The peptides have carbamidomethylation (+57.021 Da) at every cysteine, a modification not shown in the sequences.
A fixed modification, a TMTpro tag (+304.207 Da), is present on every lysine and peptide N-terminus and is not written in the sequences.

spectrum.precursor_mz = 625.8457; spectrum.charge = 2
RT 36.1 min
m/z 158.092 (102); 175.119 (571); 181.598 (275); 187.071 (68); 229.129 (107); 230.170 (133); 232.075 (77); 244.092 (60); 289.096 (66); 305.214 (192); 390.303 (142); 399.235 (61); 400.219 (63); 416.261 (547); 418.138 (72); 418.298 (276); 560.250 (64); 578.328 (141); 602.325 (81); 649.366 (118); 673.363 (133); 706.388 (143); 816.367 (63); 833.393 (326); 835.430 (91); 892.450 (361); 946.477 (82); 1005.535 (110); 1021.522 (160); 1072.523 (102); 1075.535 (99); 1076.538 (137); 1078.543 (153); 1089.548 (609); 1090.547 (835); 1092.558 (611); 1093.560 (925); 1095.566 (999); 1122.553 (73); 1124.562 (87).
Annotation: y1 = 175.12 | y4 = 416.26 | y6 = 602.33 | y7 = 673.36 | y8 = 833.39 | b1 = 418.30 | b2 = 578.33 | b3 = 649.37 | b4 = 706.39 | b5 = 835.43 | b6 = 892.45 | b7 = 1005.54 | y1-NH3 = 158.09 | y2-NH3 = 229.13 | y4-NH3 = 399.24 | y8-NH3 = 816.37 | a1 = 390.30 | int(GEG) = 244.09 | int(CAG) = 289.10 | int(CAGE) = 418.14 | intact tag = 305.21
Putative peptide: ICAGEGLAR, firm
PTMs: only the fixed ones; Precursor mass error: -0.4 ppm; Measured neutral mass: 1249.677 Da

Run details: The sample derives from Mus musculus. Conditions of this sample: material: liver; mixed channels: liver from 8 mouse strains (129S1/SvImJ, A/J, C57BL/6J, CAST/EiJ, NOD/ShiLtJ, NZO/HlLtJ, PWK/PhJ, WSB/EiJ). Digestion: trypsin. Spectra from Orbitrap Eclipse, fragmentation method HCD.